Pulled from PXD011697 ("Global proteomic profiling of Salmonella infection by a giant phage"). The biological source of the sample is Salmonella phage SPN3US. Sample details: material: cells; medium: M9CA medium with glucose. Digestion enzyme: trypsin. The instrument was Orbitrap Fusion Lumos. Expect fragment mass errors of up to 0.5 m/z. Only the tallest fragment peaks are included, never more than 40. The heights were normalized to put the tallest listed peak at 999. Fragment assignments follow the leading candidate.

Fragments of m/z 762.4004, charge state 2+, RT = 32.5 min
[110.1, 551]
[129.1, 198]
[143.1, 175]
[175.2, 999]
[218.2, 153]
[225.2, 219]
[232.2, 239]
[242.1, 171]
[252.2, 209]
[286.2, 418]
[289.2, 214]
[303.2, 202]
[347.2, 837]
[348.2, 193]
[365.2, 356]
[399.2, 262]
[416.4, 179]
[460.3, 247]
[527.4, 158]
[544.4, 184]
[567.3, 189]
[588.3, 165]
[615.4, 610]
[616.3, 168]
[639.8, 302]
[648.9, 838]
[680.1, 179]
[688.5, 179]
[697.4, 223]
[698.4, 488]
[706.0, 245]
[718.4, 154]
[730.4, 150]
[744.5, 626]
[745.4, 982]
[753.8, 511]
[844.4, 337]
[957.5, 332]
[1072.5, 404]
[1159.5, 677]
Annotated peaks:
- y(1), 175.2
- y(2), 303.2
- y(3), 416.4
- y(4), 544.4
- y(5), 615.4
- y(6), 730.4
- y(7), 844.4
- y(8), 957.5
- y(9), 1072.5
- y(10), 1159.5
- y(11)^2, 648.9
- y(12)^2, 706.0
- b(3), 365.2
- b(5), 567.3
- y(2)-NH3, 286.2
- y(3)-NH3, 399.2
- y(4)-NH3, 527.4
- b(3)-H2O, 347.2
- parent-H2O^2, 753.8
- imm. H, 110.1
- y(5) isotope, 616.3
Possible peptides:
#1 INHSDINDAQIKR, probability 0.99
Error: +0.7 ppm
Matched intensity: 62%
Residues the ladder does not order: none